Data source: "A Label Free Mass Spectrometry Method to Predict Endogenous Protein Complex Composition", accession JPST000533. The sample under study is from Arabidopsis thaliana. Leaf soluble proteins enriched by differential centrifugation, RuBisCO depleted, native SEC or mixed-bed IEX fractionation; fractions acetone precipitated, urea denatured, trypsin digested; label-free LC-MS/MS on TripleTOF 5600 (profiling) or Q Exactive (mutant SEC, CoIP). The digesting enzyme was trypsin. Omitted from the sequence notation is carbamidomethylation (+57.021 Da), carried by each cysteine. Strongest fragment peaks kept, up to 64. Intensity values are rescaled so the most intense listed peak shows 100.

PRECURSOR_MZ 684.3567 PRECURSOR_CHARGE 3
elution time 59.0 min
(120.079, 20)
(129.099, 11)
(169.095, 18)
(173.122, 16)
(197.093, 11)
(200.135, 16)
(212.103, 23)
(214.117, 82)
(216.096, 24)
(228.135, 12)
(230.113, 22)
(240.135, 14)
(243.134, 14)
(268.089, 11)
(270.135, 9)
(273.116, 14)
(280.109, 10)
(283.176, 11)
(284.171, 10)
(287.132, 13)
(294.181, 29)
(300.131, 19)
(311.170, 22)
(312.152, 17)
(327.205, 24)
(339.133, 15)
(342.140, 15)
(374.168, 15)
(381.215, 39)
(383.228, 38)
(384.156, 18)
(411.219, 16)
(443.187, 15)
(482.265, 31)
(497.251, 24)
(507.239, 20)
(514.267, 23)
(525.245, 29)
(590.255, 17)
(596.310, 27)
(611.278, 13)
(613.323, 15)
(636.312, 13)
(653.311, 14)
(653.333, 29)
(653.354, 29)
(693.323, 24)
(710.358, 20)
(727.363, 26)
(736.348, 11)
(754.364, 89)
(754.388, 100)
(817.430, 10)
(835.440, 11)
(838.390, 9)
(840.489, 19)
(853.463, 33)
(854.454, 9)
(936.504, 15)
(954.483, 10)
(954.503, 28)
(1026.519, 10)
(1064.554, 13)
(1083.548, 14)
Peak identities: y(2) = 294.18 | y(3) = 381.22 | y(4) = 482.27 | y(5) = 596.31 | y(6) = 653.33 | y(7) = 754.36 | y(9) = 954.48 | b(2) = 214.12 | b(3) = 327.21 | b(6) = 613.32 | b(7) = 727.36 | b(10) = 1026.52 | y(7)-H2O = 736.35 | y(8)-H2O = 835.44 | y(11)-H2O = 1064.55 | b(2)-NH3 = 197.09 | b(4)-NH3 = 411.22 | b(7)-NH3 = 710.36 | int. GAT-H2O = 212.10 | int. GAT = 230.11 | int. NAN = 300.13 | int. TGNT = 374.17 | imm. F = 120.08
Plausible peptides:
1. VNLTNANLEGATVTGNTSFK (prob. 0.99)
Error: +7.4 ppm; Explained intensity: 43%; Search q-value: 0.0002; Precursor neutral mass: 2050.048 Da; Order taken from the database: V1-N2, T4-A6, L8-G10, T12-V13, F19-K20